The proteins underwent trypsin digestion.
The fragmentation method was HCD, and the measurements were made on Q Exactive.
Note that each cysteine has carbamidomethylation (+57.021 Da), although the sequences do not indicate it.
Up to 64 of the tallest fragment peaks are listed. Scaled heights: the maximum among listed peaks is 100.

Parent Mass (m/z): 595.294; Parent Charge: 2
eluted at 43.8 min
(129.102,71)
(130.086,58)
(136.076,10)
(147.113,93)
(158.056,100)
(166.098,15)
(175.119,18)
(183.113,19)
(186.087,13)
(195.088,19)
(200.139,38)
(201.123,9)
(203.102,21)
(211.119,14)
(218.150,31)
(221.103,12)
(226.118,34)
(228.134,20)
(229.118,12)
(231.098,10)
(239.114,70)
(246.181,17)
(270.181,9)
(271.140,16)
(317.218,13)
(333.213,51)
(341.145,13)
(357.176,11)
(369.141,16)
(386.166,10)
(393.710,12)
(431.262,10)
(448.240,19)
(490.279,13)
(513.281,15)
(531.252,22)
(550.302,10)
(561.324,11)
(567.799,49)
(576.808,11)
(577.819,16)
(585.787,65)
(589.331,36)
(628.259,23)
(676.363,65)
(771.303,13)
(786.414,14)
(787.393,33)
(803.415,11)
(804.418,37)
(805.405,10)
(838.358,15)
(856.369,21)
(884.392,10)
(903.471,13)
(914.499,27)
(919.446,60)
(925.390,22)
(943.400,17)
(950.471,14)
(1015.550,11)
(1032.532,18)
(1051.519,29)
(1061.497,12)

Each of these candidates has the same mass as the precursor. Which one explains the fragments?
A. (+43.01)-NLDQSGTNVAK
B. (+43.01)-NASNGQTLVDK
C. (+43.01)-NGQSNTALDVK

Candidate A, (+43.01)-NLDQSGTNVAK.

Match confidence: highly likely
Ions assigned:
- 147.113: y1
- 218.150: y2
- 317.218: y3
- 431.262: y4
- 589.331: y6
- 676.363: y7
- 804.418: y8
- 919.446: y9
- 1032.532: y10
- 158.056: b1
- 271.140: b2
- 386.166: b3
- 129.102: y1-H2O
- 130.086: y1-NH3
- 200.139: y2-H2O
- 201.123: y2-NH3
- 786.414: y8-H2O
- 787.393: y8-NH3
- 393.710: y8-H2O²⁺
- 369.141: b3-NH3
- 357.176: LDQ internal